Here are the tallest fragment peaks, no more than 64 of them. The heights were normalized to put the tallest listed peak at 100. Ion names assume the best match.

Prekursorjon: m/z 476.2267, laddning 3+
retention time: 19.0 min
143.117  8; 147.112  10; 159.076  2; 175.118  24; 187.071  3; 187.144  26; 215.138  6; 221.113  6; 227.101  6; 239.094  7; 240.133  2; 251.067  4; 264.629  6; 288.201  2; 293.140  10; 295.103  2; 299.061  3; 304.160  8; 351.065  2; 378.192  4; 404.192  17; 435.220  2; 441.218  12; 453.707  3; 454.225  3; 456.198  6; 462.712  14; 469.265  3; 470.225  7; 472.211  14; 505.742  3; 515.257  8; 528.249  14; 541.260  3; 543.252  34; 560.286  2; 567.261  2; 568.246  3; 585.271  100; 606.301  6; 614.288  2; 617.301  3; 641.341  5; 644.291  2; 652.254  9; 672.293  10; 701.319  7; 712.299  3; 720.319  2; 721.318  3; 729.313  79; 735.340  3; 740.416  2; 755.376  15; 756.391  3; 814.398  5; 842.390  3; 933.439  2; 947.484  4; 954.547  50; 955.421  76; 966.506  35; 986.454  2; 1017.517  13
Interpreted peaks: no ion series assigned
Assignment: unidentified
Neutral mass: 1425.658 Da

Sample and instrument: The biological material was derived from Homo sapiens. Conditions of this sample: material: laser-microdissected glomeruli (FFPE kidney biopsy); clinical group: dense deposit disease. Proteolysis was carried out with trypsin.